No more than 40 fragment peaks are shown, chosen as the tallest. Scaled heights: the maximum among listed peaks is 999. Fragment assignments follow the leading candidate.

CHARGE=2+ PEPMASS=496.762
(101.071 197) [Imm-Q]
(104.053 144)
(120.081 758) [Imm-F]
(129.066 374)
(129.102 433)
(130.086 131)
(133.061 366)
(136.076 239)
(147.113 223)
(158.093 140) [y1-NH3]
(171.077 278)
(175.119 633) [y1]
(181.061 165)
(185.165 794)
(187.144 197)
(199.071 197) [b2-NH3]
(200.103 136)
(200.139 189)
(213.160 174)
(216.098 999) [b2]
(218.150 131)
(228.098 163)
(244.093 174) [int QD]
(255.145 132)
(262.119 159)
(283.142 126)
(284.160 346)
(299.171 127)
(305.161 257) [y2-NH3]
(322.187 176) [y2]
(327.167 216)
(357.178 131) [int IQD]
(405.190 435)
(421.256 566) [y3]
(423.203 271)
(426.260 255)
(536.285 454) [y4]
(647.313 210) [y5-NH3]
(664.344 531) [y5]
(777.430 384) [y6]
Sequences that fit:
1. TNIQDVFR	0.99
Order taken from the database: T1-N2

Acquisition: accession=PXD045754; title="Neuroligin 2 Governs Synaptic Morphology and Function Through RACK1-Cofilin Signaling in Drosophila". organism=Drosophila melanogaster. Digestion protease: trypsin. Spectra were recorded on Q Exactive using HCD fragmentation.